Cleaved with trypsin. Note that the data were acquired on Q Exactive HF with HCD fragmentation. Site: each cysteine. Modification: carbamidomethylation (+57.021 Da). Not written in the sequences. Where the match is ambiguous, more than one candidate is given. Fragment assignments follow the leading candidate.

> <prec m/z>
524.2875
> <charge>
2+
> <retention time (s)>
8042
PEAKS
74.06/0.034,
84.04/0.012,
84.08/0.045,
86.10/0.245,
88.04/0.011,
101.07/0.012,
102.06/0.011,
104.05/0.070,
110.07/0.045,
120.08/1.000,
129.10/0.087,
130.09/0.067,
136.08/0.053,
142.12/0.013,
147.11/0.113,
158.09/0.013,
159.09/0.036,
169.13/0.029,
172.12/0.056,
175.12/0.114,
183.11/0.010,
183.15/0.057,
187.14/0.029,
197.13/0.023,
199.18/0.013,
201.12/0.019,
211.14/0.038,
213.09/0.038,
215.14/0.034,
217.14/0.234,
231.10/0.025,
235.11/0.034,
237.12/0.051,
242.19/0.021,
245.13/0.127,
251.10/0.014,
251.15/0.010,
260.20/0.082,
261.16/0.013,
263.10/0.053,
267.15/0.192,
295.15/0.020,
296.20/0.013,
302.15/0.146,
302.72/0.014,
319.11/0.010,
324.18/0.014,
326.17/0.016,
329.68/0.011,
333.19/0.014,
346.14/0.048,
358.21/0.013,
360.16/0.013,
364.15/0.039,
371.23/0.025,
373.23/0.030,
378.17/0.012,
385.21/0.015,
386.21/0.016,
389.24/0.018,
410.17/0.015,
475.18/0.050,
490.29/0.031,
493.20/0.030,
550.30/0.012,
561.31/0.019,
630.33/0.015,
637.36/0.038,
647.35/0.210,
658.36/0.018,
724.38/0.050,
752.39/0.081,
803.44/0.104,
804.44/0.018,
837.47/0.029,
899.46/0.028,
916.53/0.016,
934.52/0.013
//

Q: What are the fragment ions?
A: 86.10 (Imm-L/I), 88.04 (Imm-D), 104.05 (Imm-M), 120.08 (Imm-F), 158.09 (y1-NH3), 169.13 (internal VP-CO), 175.12 (y1), 197.13 (internal VP), 217.14 (a2), 245.13 (b2), 261.16 (internal FI), 302.15 (b3), 324.18 (y5 2+), 358.21 (internal PFI), 386.21 (y3-NH3), 550.30 (y4), 630.33 (y5-NH3), 647.35 (y5), 803.44 (y7), 916.53 (y8)

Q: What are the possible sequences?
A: MLGVPFIDR, 99%
Likely also present: FFDFTELK, charge 2, m/z 523.76; its peaks: 147.11 (y1), 260.20 (y2), 295.15 (b2), 389.24 (y3), 410.17 (b3), 490.29 (y4), 637.36 (y5), 752.39 (y6), 899.46 (y7)